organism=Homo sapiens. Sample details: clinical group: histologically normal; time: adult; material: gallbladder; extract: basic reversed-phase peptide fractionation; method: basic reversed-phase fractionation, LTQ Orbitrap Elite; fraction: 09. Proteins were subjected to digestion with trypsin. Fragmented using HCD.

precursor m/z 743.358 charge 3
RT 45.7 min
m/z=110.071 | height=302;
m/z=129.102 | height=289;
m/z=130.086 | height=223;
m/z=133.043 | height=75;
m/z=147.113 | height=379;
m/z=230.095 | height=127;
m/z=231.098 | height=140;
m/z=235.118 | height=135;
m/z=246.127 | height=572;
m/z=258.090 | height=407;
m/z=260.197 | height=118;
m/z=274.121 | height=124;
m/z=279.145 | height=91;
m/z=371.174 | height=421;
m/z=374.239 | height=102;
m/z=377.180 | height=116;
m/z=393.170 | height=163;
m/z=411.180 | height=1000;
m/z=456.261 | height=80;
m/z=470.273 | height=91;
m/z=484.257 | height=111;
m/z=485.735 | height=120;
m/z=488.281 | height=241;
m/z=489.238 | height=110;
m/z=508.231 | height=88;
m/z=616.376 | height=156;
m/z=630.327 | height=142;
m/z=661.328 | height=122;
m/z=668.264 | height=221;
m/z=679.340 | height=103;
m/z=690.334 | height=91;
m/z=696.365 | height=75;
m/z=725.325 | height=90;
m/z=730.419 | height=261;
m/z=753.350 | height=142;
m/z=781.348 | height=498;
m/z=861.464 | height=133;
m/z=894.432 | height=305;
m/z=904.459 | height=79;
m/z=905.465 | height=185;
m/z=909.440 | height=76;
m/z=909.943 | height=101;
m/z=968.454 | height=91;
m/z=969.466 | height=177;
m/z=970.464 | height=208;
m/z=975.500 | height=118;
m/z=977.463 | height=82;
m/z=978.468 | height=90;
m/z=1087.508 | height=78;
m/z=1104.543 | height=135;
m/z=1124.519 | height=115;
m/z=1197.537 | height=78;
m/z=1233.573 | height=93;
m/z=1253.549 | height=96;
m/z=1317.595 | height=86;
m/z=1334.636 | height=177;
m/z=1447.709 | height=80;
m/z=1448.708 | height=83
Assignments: y1 = 147.113 | y2 = 260.197 | y3 = 374.239 | y4 = 488.281 | y5 = 616.376 | y6 = 730.419 | y7 = 861.464 | y8 = 975.500 | y9 = 1104.543 | y10 = 1233.573 | y11 = 1334.636 | y12 = 1447.709 | y15^2+ = 909.440 | b2 = 274.121 | b3 = 411.180 | b4 = 508.231 | b5 = 668.264 | b6 = 781.348 | b7 = 894.432 | b9 = 1124.519 | b10 = 1253.549 | y1-H2O = 129.102 | y1-NH3 = 130.086 | y4-H2O = 470.273 | y9-NH3 = 1087.508 | y11-NH3 = 1317.595 | y16-NH3^2+ = 969.466 | b3-H2O = 393.170 | b8-H2O = 977.463 | b8-H2O^2+ = 489.238 | a1 = 133.043 | a2 = 246.127 | a6 = 753.350 | int PC(cam)-CO = 230.095 | int TE = 231.098 | int HP = 235.118 | int PC(cam) = 258.090 | int PC(cam)I = 371.174 | int PC(cam)II = 484.257 | H immonium = 110.071 | y15^2+ 13C = 909.943 | b8-H2O 13C = 978.468 | y12 13C = 1448.708
Rank 1: C(cam)IHPC(cam)IITEENMNKNNIK
Chance of being right: 99%
Mods: carbamidomethylation on C1 and carbamidomethylation on C5 | Backbone bonds with an ion: 16 of 17 | Measured neutral mass: 2227.052 Da